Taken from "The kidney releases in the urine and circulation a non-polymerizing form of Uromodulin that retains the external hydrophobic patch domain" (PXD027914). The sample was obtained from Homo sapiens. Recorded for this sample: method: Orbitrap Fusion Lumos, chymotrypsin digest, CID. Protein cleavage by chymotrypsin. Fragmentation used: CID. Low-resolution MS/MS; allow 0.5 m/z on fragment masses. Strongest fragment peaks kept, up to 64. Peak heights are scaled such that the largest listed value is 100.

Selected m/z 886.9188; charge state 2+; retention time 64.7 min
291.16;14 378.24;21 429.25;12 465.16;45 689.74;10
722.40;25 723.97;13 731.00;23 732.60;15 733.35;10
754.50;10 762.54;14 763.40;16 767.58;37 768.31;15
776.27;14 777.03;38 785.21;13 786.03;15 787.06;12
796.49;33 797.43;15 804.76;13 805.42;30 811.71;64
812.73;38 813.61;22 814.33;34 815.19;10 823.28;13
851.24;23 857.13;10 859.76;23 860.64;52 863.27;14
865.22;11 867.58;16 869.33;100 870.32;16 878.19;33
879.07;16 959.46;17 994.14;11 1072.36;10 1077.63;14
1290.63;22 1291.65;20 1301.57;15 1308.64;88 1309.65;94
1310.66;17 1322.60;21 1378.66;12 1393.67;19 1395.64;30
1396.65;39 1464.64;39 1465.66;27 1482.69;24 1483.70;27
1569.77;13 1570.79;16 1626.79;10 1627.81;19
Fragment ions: y(3) +SGQ = 291.16 | y(4) +S = 378.24 | y(5) +S = 465.16 | y(9) = 959.46 | y(10) +I = 1072.36 | y(12) +TQ = 1301.57 | b(7) = 814.33 | b(11) = 1308.64 | b(12) +S = 1395.64 | b(13) +S = 1482.69 | b(14) +S = 1569.77 | b(15) +G = 1626.79 | b(7)-H2O = 796.49 | b(11)-H2O = 1290.63 | b(12)-NH3 = 1378.66 | b(13)-H2O = 1464.64 | precursor-H2O^2 = 878.19 | b(7) M+1 = 815.19 | b(11)-H2O M+1 = 1291.65 | b(13) M+1 = 1483.70 | b(14) M+1 = 1570.79
Possible identities:
  ETQITQIEHEVSSSGQ (99%)
PTMs: none
Theoretical neutral mass: 1771.8224 Da
Precursor mass error: +0.3 ppm
Intensity explained: 34%
Bonds covered: 8 of 15
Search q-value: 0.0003
Protein: Keratin, type I cytoskeletal 9 (KRT9, P35527)
Peptide ends: one end was not made by the enzyme
Order not shown by the fragments: E1-I4, T5-Q6, E8-V11